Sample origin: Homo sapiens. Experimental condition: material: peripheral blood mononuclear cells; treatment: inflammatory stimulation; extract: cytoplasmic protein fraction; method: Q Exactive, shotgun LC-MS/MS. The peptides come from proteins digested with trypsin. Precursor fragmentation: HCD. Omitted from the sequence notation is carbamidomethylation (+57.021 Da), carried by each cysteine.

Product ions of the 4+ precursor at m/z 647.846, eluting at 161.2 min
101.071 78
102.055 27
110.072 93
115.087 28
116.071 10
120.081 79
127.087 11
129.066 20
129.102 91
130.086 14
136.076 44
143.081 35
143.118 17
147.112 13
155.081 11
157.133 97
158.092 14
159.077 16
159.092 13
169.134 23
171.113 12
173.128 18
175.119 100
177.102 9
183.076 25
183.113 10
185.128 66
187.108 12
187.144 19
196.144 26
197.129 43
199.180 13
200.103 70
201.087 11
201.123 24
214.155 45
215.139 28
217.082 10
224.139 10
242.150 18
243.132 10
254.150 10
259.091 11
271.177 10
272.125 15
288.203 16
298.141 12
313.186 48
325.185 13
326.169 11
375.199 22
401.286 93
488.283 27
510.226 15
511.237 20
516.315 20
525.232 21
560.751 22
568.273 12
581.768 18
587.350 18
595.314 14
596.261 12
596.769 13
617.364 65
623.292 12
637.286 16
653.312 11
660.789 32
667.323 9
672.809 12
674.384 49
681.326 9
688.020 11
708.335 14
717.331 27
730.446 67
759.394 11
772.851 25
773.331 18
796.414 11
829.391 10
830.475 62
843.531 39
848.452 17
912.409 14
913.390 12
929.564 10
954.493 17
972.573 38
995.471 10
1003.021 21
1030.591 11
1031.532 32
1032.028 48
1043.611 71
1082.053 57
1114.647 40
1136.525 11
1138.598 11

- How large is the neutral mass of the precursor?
  The m/z less the proton mass (1.00728), all multiplied by 4, is 2587.355 Da.

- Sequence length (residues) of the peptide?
  23 residues long.

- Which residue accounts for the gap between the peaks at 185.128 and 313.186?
  The residue matching the gap of 128.058 is glutamine (Q), residue mass 128.059.

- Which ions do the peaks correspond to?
  imm Q: 101.071
imm E: 102.055
imm H: 110.072
a2+: 157.133
y1-NH3+: 158.092
y1+: 175.119
b2+: 185.128
y2-NH3+: 271.177
int(AAE): 272.125
y2+: 288.203
b3+: 313.186
y3+: 401.286
y4+: 516.315
y5+: 617.364
y18+++: 688.020
y6+: 730.446
y20+++: 759.394
y7+: 843.531
y14++: 848.452
y16++: 954.493
y8+: 972.573
y17++: 1003.021
y18++: 1031.532
y18++ isotope: 1032.028
y9+: 1043.611
y19++: 1082.053
y10+: 1114.647
y20++: 1138.598

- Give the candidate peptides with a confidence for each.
  IAQITGPPDRCQHAAEIITDLLR, 0.99

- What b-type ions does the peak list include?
  b2 and b3.